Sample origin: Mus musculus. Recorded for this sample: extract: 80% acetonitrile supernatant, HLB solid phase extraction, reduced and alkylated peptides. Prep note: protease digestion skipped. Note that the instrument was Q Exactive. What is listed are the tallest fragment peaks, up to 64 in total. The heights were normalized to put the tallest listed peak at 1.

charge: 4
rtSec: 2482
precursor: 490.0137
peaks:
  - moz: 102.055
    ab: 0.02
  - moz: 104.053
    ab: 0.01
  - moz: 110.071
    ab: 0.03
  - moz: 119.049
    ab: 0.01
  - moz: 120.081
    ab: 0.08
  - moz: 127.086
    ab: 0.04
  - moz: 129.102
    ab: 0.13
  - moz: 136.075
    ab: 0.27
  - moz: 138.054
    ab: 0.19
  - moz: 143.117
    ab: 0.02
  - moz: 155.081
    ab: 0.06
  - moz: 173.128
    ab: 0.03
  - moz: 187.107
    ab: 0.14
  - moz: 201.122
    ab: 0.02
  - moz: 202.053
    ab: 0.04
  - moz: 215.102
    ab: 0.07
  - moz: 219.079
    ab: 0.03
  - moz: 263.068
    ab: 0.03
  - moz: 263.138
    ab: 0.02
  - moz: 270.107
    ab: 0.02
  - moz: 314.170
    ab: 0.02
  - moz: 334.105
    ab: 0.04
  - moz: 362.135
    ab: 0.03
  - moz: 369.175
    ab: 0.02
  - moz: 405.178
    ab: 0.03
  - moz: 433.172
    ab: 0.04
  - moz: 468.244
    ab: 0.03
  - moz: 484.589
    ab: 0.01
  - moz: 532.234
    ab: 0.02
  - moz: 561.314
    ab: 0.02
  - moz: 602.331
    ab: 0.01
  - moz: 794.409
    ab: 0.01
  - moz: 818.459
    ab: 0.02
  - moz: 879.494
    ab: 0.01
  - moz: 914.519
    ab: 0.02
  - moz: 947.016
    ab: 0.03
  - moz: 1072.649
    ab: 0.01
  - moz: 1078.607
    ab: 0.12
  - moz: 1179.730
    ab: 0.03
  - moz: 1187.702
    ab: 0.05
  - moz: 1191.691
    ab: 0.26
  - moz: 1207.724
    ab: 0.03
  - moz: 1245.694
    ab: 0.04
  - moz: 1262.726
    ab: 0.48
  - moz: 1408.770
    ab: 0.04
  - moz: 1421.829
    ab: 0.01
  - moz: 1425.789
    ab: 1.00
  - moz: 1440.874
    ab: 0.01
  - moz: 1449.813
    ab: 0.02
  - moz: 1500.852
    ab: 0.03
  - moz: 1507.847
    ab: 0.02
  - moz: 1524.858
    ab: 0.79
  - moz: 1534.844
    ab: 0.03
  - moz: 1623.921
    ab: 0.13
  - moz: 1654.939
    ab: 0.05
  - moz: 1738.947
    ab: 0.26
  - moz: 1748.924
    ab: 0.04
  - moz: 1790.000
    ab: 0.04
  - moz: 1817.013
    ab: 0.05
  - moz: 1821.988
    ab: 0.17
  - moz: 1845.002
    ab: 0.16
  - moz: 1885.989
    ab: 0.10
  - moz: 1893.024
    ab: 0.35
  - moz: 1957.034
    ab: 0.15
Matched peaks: {"794.409": "y7+", "1078.607": "y9+", "1191.691": "y10+", "1262.726": "y11+", "1425.789": "y12+", "1524.858": "y13+", "1623.921": "y14+", "1738.947": "y15+", "1885.989": "y16+", "219.079": "b2+", "334.105": "b3+", "433.172": "b4+", "1245.694": "y11-NH3+", "1408.770": "y12-NH3+", "1821.988": "y16-CH4SO+", "155.081": "b2-CH4SO+", "270.107": "b3-CH4SO+", "369.175": "b4-CH4SO+", "468.244": "b5-CH4SO+", "1654.939": "b15-CH4SO+", "405.178": "a4+", "1957.034": "precursor+", "187.107": "int. DV-CO", "215.102": "int. DV", "263.068": "int. M[Oxidation]D", "263.138": "int. VY", "314.170": "int. DVV", "362.135": "int. M[Oxidation]DV", "104.053": "imm(M)", "136.075": "imm(Y)"}
Peptide matches:
* AM[Oxidation]DVVYALKRQGRTLYG - 0.99
Calculated mass: 1956.0251 Da
Bonds covered: 9 of 16
Order not fixed by the main ion series: K9-R10, Q11-G17